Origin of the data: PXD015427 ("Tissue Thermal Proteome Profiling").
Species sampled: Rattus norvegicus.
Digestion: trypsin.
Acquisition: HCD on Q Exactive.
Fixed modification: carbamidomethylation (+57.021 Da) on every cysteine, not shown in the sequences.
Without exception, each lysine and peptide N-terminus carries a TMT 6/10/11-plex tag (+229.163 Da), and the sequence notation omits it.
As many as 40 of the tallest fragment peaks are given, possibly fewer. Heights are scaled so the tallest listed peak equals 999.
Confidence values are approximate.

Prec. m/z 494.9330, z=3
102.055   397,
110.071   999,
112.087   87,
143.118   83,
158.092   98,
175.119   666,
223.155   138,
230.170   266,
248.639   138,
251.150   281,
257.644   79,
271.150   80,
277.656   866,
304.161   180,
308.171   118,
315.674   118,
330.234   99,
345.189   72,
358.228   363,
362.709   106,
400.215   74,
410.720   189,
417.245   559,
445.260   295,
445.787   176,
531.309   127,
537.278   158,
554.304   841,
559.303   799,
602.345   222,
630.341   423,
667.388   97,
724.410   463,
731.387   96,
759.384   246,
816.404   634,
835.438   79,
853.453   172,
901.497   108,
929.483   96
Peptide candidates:
1) QSNAEGIHLER, probability 0.99
PTMs: only the fixed ones
Elemental formula: C59[13C]4H104N19[15N]O21
Calculated monoisotopic mass: 1481.7789 Da
Error: -1.2 ppm
Backbone bonds with an ion: 10 of 10
Observed mass: 1481.777 Da
Marked peaks:
y1	175.119
y2	304.161
y3	417.245
y4	554.304
y4^2	277.656
y5	667.388
y6	724.410
y6^2	362.709
y7	853.453
b1	358.228
b2	445.260
b3	559.303
b4	630.341
b5	759.384
b6	816.404
b7	929.483
y1-NH3	158.092
y3-NH3	400.215
y4-NH3	537.278
y7-H2O	835.438
a1	330.234
a3	531.309
a4	602.345
a5	731.387
a7	901.497
IH-CO internal	223.155
IH internal	251.150
GIH internal	308.171
imm E	102.055
imm H	110.071
imm R-NH3	112.087
cleaved tag	230.170